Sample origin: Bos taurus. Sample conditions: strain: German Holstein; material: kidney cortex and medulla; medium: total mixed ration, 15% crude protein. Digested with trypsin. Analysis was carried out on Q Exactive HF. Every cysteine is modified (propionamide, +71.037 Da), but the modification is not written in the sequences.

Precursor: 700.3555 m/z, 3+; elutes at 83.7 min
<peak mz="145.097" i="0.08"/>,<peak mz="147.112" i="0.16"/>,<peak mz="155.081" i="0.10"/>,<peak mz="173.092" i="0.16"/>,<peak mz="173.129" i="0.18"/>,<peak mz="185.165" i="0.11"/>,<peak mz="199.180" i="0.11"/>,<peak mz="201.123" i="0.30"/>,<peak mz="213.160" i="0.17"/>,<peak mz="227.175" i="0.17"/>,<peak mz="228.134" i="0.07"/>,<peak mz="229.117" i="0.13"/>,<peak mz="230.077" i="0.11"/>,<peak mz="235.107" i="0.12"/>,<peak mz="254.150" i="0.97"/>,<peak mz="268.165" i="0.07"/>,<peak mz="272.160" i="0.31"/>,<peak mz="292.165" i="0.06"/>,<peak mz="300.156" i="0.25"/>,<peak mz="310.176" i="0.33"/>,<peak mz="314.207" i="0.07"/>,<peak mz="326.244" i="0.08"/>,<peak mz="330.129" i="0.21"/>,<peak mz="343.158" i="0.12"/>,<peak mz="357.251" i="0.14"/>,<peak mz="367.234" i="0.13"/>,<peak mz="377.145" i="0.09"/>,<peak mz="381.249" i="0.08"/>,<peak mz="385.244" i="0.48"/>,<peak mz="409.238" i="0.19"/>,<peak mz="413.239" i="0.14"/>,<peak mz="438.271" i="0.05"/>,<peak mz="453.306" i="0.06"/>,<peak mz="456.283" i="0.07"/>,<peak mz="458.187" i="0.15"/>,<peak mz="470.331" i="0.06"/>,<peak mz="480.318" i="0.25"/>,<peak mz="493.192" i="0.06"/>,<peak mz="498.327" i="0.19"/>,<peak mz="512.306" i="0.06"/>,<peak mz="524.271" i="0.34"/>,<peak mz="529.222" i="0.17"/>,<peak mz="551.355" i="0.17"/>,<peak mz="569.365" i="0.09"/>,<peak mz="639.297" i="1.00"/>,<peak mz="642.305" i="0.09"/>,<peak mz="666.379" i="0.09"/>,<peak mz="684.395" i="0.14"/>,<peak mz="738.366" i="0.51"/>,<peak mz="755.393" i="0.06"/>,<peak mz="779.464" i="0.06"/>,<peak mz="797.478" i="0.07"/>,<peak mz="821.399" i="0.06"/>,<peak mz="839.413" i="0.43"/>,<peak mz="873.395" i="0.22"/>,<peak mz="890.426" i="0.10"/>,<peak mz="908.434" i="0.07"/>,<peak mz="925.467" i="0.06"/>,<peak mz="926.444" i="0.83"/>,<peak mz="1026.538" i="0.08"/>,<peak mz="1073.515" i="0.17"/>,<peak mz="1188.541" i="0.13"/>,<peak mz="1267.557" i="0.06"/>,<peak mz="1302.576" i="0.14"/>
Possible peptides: {"ATVLLADINDFSTVN[Deamidated]DVYK": 0.99}
Modifications: deamidation on N15; Calculated mass: 2098.0470 Da; Precursor mass error: -1.1 ppm; Share of listed intensity explained: 89%; Backbone bonds with an ion: 16 of 18; Protein: 2-iminobutanoate/2-iminopropanoate deaminase (RIDA, Q3T114); Protein positions: 79-97; Neutral mass: 2098.045 Da; Residues the ladder does not order: A1-T2, D16-V17
Peak assignments: 145.097 [a2], 147.112 [y1], 155.081 [b2-H2O], 173.092 [b2], 173.129 [internal TV-CO], 185.165 [internal VL-CO], 199.180 [internal LL-CO], 201.123 [internal TV], 213.160 [internal VL], 227.175 [internal LL], 228.134 [internal IN], 229.117 [internal DI], 230.077 [internal ND], 235.107 [internal FS], 254.150 [b3-H2O], 272.160 [b3], 292.165 [y2-H2O], 300.156 [internal LAD], 310.176 [y2], 314.207 [internal TVL], 326.244 [internal VLL], 330.129 [internal VN[Deamidated]D], 343.158 [internal DIN], 357.251 [a4], 367.234 [b4-H2O], 377.145 [internal NDF], 385.244 [b4], 413.239 [internal LLAD], 458.187 [internal DIND], 470.331 [a5], 480.318 [b5-H2O], 493.192 [internal N[Deamidated]DVY], 498.327 [b5], 524.271 [y4], 551.355 [b6-H2O], 569.365 [b6], 639.297 [y5], 666.379 [b7-H2O], 684.395 [b7], 738.366 [y6], 779.464 [b8-H2O], 797.478 [b8], 821.399 [y7-H2O], 839.413 [y7], 908.434 [y8-H2O], 926.444 [y8], 1026.538 [b10], 1073.515 [y9], 1188.541 [y10], 1302.576 [y11]